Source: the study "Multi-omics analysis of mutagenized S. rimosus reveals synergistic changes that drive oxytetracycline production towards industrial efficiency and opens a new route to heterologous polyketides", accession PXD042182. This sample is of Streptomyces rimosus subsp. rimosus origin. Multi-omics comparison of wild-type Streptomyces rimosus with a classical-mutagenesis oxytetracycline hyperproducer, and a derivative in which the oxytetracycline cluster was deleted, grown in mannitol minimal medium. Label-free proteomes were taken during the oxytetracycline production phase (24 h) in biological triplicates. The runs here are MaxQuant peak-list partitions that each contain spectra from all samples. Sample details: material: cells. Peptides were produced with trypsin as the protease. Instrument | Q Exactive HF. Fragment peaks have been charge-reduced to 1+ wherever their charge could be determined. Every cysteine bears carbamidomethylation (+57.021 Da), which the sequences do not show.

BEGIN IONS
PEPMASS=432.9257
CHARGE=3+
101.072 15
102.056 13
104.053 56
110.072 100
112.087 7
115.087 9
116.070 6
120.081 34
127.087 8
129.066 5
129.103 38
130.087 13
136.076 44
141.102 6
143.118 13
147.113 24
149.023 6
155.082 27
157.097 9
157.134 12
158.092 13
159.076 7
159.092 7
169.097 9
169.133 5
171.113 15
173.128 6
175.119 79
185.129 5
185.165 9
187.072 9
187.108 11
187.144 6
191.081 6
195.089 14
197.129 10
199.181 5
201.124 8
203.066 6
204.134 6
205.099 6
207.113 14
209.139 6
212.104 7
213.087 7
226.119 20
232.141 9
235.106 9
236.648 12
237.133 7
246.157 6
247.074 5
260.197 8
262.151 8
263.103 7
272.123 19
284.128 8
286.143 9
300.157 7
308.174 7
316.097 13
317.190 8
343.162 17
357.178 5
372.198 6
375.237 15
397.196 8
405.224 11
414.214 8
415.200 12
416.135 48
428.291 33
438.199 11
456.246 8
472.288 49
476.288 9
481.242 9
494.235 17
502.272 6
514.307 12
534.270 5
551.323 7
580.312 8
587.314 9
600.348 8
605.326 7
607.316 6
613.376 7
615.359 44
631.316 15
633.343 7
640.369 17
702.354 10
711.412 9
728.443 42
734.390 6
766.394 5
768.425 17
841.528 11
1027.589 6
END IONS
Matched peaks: 147.113 (y1) | 514.307 (y4) | 615.359 (y5) | 728.443 (y6) | 841.528 (y7) | 1027.589 (y9) | 171.113 (b2) | 456.246 (b5) | 129.103 (y1-H2O) | 130.087 (y1-NH3) | 711.412 (y6-NH3) | 551.323 (b6-H2O) | 143.118 (a2) | 112.087 (imm. R-NH3)
Best match: LGVDAIITNRPK
Probability correct: 0.90
Modified residues: none
Precursor error: -0.7 ppm
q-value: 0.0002
Taxon: Streptomyces rimosus
Precursor neutral mass: 1295.755 Da